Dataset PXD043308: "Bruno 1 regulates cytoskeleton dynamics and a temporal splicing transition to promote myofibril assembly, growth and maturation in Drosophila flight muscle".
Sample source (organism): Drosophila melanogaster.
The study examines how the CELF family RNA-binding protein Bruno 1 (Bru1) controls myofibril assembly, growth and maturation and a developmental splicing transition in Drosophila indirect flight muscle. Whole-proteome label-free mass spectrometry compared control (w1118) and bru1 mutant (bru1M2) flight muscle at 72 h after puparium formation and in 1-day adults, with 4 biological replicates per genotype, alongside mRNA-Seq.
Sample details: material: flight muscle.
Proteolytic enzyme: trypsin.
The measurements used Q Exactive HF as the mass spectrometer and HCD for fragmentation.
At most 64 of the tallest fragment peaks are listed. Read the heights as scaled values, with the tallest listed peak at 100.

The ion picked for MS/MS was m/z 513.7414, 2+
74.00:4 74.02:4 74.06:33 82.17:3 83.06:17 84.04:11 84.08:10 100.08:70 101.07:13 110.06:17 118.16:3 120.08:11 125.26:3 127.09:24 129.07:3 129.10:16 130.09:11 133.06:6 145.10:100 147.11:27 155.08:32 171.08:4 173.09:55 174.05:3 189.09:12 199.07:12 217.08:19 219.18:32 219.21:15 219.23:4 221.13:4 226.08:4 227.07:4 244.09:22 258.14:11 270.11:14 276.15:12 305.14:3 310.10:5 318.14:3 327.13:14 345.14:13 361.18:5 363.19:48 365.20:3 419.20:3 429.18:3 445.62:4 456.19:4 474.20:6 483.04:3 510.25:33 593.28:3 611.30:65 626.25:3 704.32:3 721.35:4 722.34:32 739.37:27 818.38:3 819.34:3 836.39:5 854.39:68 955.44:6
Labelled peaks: 147.11: y1, 276.15: y2, 363.19: y3, 510.25: y4, 611.30: y5, 739.37: y6, 854.39: y7, 955.44: y8, 173.09: b2, 129.10: y1-H2O, 130.09: y1-NH3, 258.14: y2-H2O, 721.35: y6-H2O, 722.34: y6-NH3, 361.18: y6-H2O++, 836.39: y7-H2O, 155.08: b2-H2O, 270.11: b3-H2O, 145.10: a2, 189.09: internal-TD-CO, 199.07: internal-TD-H2O, 217.08: internal-TD, 244.09: internal-DQ, 327.13: internal-TDQ-H2O, 345.14: internal-TDQ, 74.06: imm(T), 84.04: imm(E-H2O), 84.08: imm(K-NH3), 101.07: imm(Q), 120.08: imm(F)
Ranked matches: {"ATDQTFSEK": 0.99}
Modified residues: none
Chemical formula: C43H67N11O18
Calculated mass: 1025.4666 Da
Mass error: +1.6 ppm
Intensity explained: 73%
Cleavages seen: 8 of 8
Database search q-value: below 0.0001